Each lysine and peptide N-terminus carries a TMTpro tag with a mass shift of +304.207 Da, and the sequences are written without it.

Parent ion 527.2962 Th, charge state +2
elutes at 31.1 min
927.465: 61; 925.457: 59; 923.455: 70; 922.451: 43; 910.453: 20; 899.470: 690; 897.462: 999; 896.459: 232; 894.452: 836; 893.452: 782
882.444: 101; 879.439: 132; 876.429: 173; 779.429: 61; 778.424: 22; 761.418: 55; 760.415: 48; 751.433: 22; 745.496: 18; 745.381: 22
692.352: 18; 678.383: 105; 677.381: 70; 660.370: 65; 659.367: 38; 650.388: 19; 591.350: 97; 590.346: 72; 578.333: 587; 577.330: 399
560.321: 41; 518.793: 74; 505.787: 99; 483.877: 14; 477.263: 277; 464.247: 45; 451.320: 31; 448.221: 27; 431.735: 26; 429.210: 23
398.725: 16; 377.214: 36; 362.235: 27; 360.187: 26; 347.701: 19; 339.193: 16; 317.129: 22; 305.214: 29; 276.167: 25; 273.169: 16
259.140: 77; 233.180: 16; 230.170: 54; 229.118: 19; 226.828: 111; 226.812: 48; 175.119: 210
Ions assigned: 175.119 is y1 +R, 276.167 is y2 +T, 377.214 is y3 +T, 464.247 is y4 +S, 577.330 is y5 +L, 692.352 is y6 +D, 362.235 is b1 +G, 477.263 is b2 +D, 590.346 is b3 +L, 677.381 is b4 +S, 778.424 is b5 +T, 259.140 is y2-NH3, 360.187 is y3-NH3, 659.367 is b4-H2O, 760.415 is b5-H2O, 305.214 is whole tag
Plausible peptides:
- GDLSTTR, probability 0.99
Modifications: only the fixed ones | Chemical formula: C37[13C]7H77N11[15N]2O16 | Error: -0.8 ppm | Cleavages seen: 6 of 6 | Source protein: Large ribosomal subunit protein bL17 (rplQ, Q6MJ37) | Location: 59-65

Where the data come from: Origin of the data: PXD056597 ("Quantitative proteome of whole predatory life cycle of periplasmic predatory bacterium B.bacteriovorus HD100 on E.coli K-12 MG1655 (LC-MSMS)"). The analysed material came from Bdellovibrio bacteriovorus HD100. Sample details: strain: HD100 and K-12 MG1655; material: cell pellet; genotype: wild type; medium: Ca/HEPES buffer. Protease: trypsin. Tandem mass spectra were obtained on Orbitrap Fusion Lumos.